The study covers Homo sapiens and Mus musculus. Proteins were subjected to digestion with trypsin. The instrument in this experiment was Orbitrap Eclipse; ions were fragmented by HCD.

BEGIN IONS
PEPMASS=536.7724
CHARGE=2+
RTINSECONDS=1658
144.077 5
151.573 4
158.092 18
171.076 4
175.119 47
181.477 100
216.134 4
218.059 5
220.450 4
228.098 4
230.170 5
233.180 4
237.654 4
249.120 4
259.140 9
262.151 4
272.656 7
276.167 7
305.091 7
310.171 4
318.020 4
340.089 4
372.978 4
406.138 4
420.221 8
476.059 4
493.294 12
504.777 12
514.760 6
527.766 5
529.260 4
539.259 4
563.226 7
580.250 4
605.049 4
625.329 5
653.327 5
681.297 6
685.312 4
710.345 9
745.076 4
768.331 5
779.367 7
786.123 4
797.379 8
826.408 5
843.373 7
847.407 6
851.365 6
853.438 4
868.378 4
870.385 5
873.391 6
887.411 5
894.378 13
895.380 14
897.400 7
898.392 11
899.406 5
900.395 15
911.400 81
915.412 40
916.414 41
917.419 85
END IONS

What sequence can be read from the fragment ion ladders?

The precursor ion (m/z 536.7724, charge 2+) has a neutral mass of 1071.530 Da.

y ladder from the C-terminus, baseline water + proton = 19.018:
y1 175.119: +156.101 = R
y2 276.167: +101.048 = T
y4 420.221: +144.054 = a gap that fits G + S (order open)
y5 580.250: +160.029 = C(+57.02)
y6 681.297: +101.047 = T
MH+ minus the last y ion: 391.24 = S with the terminal +304.21

Reading from the N-terminal end, the b series starts at a proton (1.007):
b2 493.294: +492.287 = a gap that fits G + M, or S + T, after taking off the terminal +304.21 (order open)
b3 653.327: +160.033 = C(+57.02)
b4 710.345: +57.018 = G
b5 797.379: +87.034 = S
From the last b ion to the whole peptide (MH+ - H2O): 257.15 = a gap that fits R + T (order open)

Peptide matched to the spectrum: (tmtpro)-STC(cam)GSTR, computed mass 1071.530 Da.

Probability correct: 99%
Identified fragments: 158.09 = y(1)-NH3, 175.12 = y(1), 259.14 = y(2)-NH3, 276.17 = y(2), 305.09 = int. C(cam)GS, 406.14 = int. TC(cam)GS, 420.22 = y(4), 493.29 = b(2), 527.77 = prec-H2O^2+, 563.23 = y(5)-NH3, 580.25 = y(5), 625.33 = a(3), 653.33 = b(3), 681.30 = y(6), 710.35 = b(4), 779.37 = b(5)-H2O, 797.38 = b(5)